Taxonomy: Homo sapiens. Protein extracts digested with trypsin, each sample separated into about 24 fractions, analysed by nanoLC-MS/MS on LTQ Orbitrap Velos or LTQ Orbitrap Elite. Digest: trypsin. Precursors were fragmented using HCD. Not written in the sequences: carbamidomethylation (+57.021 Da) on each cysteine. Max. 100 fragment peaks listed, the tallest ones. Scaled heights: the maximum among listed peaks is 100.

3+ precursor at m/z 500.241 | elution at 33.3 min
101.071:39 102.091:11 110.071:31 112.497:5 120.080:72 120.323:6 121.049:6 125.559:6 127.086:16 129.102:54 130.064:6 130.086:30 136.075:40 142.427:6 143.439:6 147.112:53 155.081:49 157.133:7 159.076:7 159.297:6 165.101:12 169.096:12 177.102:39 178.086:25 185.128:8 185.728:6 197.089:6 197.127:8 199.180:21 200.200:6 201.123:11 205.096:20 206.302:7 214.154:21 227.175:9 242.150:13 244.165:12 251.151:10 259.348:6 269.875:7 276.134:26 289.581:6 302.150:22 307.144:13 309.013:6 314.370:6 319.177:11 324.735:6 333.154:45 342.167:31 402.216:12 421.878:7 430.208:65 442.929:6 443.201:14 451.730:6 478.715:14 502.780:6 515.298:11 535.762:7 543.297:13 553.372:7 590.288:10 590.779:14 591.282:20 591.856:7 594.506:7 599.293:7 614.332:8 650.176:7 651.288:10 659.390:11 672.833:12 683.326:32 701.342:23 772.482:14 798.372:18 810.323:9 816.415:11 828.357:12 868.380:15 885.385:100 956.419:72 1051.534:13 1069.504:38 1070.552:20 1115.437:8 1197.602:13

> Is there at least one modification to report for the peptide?
No, none.

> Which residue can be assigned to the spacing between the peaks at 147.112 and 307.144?
Gap: 160.032 | Match: cysteine (C) with carbamidomethylation | Residue mass: 160.031

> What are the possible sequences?
PGFQLASDGRYCK
Chance of being right: 99%

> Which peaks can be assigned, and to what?
885.385 → y7
956.419 → y8
120.080 → immonium F
430.208 → b4
129.102 → y1-H2O
147.112 → y1
155.081 → b2
333.154 → internal GFQ
136.075 → immonium Y
177.102 → internal GF-CO
101.071 → immonium Q
1069.504 → y9
683.326 → y5
342.167 → y5++
130.086 → y1-NH3
276.134 → internal FQ
701.342 → y12++
302.150 → b3
214.154 → internal QL-CO
591.282 → y10-NH3++ isotope
205.096 → internal GF
798.372 → y6
127.086 → a2
590.779 → y10-NH3++
443.201 → y7++
478.715 → y8++
543.297 → b5
242.150 → internal QL
307.144 → y2
672.833 → y11++
402.216 → a4
515.298 → a5
590.288 → y10-H2O++
614.332 → b6
185.128 → internal LA
599.293 → y10++
159.076 → internal AS
157.133 → internal LA-CO

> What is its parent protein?
Fibrillin-1 (FBN1, P35555), residues 600 to 612.

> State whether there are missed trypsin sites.
Number missed: 1, directly after R10.

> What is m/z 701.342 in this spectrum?
Identity of m/z 701.342: y12++ - the last 12 residues (GFQLASDGRYCK), charge 2+.

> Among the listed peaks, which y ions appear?
y1, y2, y5, y6, y7, y8, y9, y10, y11 and y12.